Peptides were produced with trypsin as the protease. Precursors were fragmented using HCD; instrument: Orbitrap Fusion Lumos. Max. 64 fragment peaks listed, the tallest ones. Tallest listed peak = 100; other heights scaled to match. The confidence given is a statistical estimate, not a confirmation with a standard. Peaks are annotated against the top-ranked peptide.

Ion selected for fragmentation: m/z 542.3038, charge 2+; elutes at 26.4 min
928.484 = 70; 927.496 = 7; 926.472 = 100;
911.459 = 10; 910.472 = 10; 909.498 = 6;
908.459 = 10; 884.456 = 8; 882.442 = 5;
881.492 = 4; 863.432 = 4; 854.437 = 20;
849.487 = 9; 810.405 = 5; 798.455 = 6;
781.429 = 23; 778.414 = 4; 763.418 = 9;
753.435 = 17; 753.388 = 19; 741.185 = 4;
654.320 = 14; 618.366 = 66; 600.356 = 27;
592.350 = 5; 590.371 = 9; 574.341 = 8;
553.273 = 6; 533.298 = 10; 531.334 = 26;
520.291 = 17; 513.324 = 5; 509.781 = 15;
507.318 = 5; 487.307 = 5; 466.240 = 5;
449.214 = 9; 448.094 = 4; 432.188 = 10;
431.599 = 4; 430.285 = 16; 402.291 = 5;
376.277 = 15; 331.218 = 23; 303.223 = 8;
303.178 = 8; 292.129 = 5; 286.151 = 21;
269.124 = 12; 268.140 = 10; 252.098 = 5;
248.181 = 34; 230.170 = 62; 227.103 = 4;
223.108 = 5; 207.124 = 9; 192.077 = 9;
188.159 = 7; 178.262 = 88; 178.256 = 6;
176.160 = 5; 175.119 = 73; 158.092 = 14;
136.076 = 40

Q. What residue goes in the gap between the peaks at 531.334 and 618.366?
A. Observed 87.032, residue mass 87.032, matched to serine (S).

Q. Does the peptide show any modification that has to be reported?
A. Yes, report a TMT 6/10/11-plex tag on the N-terminus.

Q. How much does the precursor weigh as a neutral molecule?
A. 1082.593 Da, which is the difference m/z − 1.00728 multiplied by 2.

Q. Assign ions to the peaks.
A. {"136.08": "immonium Y", "158.09": "y(1)-NH3", "175.12": "y(1)", "230.17": "intact tag", "286.15": "y(2)-NH3", "303.18": "y(2)", "303.22": "a(1)", "331.22": "b(1)", "402.29": "a(2)", "430.29": "b(2)", "449.21": "y(3)-NH3", "466.24": "y(3)", "513.32": "b(3)-H2O", "531.33": "b(3)", "533.30": "precursor-H2O++", "553.27": "y(4)", "590.37": "a(4)", "600.36": "b(4)-H2O", "618.37": "b(4)", "654.32": "y(5)", "753.39": "y(6)", "753.44": "a(5)", "763.42": "b(5)-H2O", "781.43": "b(5)"}

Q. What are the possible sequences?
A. [TMT6plex]-TVTSYQR
Certainty: 99%
Also possible: nothing close

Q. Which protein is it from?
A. Synaptopodin-2 (Synpo2, A0A9J7F7N8), residues 529 to 535 (shared; other genes: 2).

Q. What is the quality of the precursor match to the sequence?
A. We calculate m/z 542.3034, so the error is +0.7 ppm.

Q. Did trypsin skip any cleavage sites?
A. No.